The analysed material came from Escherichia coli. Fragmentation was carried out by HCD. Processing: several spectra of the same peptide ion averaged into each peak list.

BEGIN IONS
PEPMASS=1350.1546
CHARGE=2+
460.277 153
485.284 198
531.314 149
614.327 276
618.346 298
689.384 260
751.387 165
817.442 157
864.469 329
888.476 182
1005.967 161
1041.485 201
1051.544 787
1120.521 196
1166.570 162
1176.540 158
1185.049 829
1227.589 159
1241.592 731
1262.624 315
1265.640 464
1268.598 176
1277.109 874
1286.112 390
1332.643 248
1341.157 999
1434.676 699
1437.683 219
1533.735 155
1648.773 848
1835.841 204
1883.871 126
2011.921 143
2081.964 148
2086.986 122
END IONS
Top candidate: RKAEEHISSSHGDVDYAQASAELAK
Posterior probability: 0.99
Explained intensity: 90% | Residues whose order the peaks leave open: R1-E4, S8-H11, G12-D13
Peak labels: 460.277 y4, 485.284 b4, 531.314 y5, 614.327 b5, 618.346 y6, 689.384 y7, 751.387 b6, 817.442 y8, 864.469 b7, 888.476 y9, 1005.967 b18 2+, 1041.485 b19 2+, 1051.544 y10, 1120.521 b21 2+, 1166.570 y11, 1176.540 b22-NH3 2+, 1185.049 b22 2+, 1241.592 b23 2+, 1262.624 b11, 1265.640 y12, 1268.598 b24-NH3 2+, 1277.109 b24 2+, 1341.157 p-H2O 2+, 1434.676 b13, 1437.683 y14, 1533.735 b14, 1648.773 b15, 1835.841 y18, 2081.964 b19